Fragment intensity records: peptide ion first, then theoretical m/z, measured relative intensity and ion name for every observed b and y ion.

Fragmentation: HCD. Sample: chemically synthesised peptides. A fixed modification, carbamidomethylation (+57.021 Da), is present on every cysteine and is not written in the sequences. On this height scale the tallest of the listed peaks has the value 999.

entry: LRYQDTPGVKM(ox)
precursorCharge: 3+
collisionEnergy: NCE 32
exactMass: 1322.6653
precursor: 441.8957
ms2:
  676.341: 999  # b5
  547.291: 869  # y5
  274.149: 549  # y5^2
  294.148: 450  # y2
  450.238: 320  # y4
  561.314: 290  # b4
  270.192: 240  # b2
  166.053: 180  # y1
  777.389: 130  # b6
  433.256: 100  # b3
  393.217: 90  # y3
  389.198: 70  # b6^2
  338.674: 50  # b5^2
  281.161: 30  # b4^2
  648.339: 20  # y6
  324.673: 10  # y6^2

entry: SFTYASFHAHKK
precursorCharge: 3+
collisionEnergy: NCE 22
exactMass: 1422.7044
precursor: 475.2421
ms2:
  595.309: 999  # y10^2
  544.785: 160  # y9^2
  235.108: 140  # b2
  463.254: 90  # y8^2
  336.155: 30  # b3
  668.844: 30  # y11^2
  427.735: 20  # y7^2
  147.113: 10  # y1
  925.500: 10  # y8

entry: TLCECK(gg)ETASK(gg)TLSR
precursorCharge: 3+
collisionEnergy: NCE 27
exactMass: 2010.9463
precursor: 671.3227
ms2:
  899.415: 999  # y13^2
  805.453: 230  # y6
  215.139: 210  # b2
  754.878: 200  # y11^2
  819.399: 170  # y12^2
  476.283: 160  # y4
  977.537: 150  # y8
  876.490: 140  # y7
  1106.580: 100  # y9
  718.421: 80  # y5
  262.151: 70  # y2
  403.230: 70  # y6^2
  175.119: 60  # y1
  375.235: 60  # y3
  674.863: 60  # y10^2
  375.170: 50  # b3
  438.749: 50  # y7^2
  489.272: 40  # y8^2
  955.957: 40  # y14^2
  1348.718: 30  # y10
  504.212: 20  # b4
  1035.423: 20  # b7
  359.714: 10  # y5^2

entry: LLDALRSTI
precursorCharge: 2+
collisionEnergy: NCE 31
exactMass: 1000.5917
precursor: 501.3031
ms2:
  775.431: 999  # y7
  227.175: 180  # b2
  660.404: 180  # y6
  888.515: 160  # y8
  589.367: 90  # y5
  342.202: 70  # b3
  476.283: 50  # y4
  870.504: 30  # b8
  132.102: 20  # y1
  413.239: 20  # b4
  444.761: 10  # y8^2
  682.425: 10  # b6

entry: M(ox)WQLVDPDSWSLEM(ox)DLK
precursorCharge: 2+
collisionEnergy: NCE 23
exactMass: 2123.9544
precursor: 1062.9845
ms2:
  1451.636: 999  # y12
  674.333: 833  # b5
  1336.609: 833  # y11
  575.265: 611  # b4
  789.360: 500  # b6
  462.181: 444  # b3
  334.122: 389  # b2
  1550.704: 389  # y13
  1663.788: 222  # y14
  896.427: 166  # y15^2
  651.302: 111  # y5
  851.418: 111  # y7
  1124.529: 111  # y9

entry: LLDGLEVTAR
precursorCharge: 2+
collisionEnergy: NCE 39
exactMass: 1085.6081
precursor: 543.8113
ms2:
  860.447: 999  # y8
  745.420: 709  # y7
  575.315: 380  # y5
  446.272: 340  # y4
  175.119: 260  # y1
  227.175: 190  # b2
  973.531: 150  # y9
  347.204: 130  # y3
  688.399: 90  # y6
  246.156: 70  # y2
  399.224: 60  # b4
  342.202: 50  # b3

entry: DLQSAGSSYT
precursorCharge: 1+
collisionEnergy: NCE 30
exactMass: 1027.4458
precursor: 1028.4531
ms2:
  357.177: 999  # b3
  444.209: 599  # b4
  229.118: 470  # b2
  572.267: 400  # b6
  515.246: 350  # b5
  283.129: 270  # y2
  659.299: 190  # b7

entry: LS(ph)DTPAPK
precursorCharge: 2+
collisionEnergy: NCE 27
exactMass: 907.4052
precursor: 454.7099
ms2:
  244.166: 999  # y2
  412.255: 819  # y4
  513.303: 759  # y5
  795.328: 759  # y7
  628.330: 470  # y6
  281.090: 180  # b2
  147.113: 130  # y1
  315.203: 90  # y3
  497.164: 40  # b4
  665.254: 40  # b6
  257.155: 20  # y5^2
  206.631: 10  # y4^2

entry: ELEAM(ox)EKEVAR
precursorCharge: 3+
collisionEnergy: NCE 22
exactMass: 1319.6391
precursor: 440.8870
ms2:
  539.763: 999  # y9^2
  475.242: 979  # y8^2
  439.724: 270  # y7^2
  366.206: 70  # y6^2
  345.224: 60  # y3
  474.267: 60  # y4
  246.156: 50  # y2
  596.306: 50  # y10^2
  243.134: 30  # b2
  301.685: 30  # y5^2
  175.119: 20  # y1
  731.405: 10  # y6